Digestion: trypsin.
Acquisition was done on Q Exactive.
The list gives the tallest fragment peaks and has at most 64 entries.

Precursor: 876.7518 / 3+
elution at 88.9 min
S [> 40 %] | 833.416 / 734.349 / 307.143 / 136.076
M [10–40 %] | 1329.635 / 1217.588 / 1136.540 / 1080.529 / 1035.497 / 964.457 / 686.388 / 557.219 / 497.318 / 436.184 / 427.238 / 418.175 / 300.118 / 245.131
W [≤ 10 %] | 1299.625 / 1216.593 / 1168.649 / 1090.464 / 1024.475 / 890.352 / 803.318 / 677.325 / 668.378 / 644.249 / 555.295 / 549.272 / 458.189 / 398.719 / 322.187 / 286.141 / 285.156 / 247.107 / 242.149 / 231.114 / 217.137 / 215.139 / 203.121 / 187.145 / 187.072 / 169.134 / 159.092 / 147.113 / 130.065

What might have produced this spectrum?
LMLQSISPSDAGEYTAMVGQLEC[Carbamidomethyl]K
Assignment confidence: high

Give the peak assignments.
734.349 y6; 833.416 y7; 307.143 y2; 136.076 immonium Y; 1035.497 y9; 964.457 y8; 686.388 b6; 418.175 y3-H2O; 436.184 y3; 245.131 b2; 1329.635 b13; 1136.540 y10; 300.118 PSD internal; 557.219 PSDAGE internal; 217.137 a2; 549.272 y4; 668.378 b6-H2O; 677.325 y5; 242.149 LQ internal; 555.295 b5-H2O; 203.121 MV-CO internal; 187.072 DA internal; 231.114 MV internal; 285.156 VGQ internal; 147.113 y1

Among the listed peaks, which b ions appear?
b2, b6 and b13.

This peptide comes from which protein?
Titin (Ttn, A2ASS6), residues 2857 to 2880.

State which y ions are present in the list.
y1, y2, y3, y4, y5, y6, y7, y8, y9 and y10.

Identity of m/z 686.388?
The m/z 686.388 peak is b6, meaning the first 6 residues (LMLQSI), charge 1+.